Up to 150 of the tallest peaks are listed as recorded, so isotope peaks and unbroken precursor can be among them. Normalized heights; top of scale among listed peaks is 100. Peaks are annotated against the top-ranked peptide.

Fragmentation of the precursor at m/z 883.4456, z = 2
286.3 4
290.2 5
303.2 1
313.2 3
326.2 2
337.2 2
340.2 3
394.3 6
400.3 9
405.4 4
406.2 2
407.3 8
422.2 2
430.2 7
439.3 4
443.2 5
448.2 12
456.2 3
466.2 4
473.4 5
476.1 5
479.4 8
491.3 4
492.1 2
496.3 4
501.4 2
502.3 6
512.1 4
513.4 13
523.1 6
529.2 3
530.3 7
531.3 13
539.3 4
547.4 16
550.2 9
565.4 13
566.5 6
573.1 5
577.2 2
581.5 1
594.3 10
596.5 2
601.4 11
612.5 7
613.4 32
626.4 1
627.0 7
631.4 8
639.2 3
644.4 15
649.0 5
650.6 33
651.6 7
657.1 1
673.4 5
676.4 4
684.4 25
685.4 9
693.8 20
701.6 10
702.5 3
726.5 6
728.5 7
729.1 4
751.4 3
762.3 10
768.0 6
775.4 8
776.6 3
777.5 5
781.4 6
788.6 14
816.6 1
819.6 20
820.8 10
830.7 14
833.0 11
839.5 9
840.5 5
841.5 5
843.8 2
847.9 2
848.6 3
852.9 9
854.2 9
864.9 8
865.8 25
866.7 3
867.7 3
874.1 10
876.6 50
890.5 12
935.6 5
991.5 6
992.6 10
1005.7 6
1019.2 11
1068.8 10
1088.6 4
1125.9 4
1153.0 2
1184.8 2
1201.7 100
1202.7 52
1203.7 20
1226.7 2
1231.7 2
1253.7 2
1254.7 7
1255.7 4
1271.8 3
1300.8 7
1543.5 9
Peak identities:
- 286.3: y2-NH3
- 448.2: b5-H2O
- 513.4: y4
- 547.4: b6-H2O
- 565.4: b6
- 566.5: b6 M+1
- 601.4: y10(2+)
- 644.4: b7-H2O
- 650.6: y5
- 651.6: y5 M+1
- 768.0: y13(2+)
- 775.4: b8
- 776.6: b8 M+1
- 876.6: y7
- 890.5: b9
- 991.5: y8
- 1088.6: a11
- 1201.7: y10
- 1202.7: y10 M+1
- 1253.7: b12
- 1300.8: y11
Interpretation: SGSAYVPIDPEHPIQR
Confidence: 99%
Calculated monoisotopic mass: 1764.8795 Da
Error: -1.6 ppm
Share of listed intensity explained: 38%
Bonds covered: 7 of 15
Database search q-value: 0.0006
Protein match: Surfactin synthase subunit 1 (srfAA, P27206)
Taxon: Bacillus subtilis
Observed mass: 1764.877 Da
Order not fixed by the main ion series: S1-S3, A4-Y5, P7-I8, P10-E11, P13-R16

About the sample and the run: Material from Bacillus subtilis subsp. subtilis str. 168 was analysed. Sample details: strain: 168; material: affinity pull-down eluate; extract: SDS-PAGE gel band, in-gel trypsin digest. Proteins were proteolysed with trypsin. Fragmentation: CID. Fragments were measured at unit resolution, so match them within 0.5 m/z.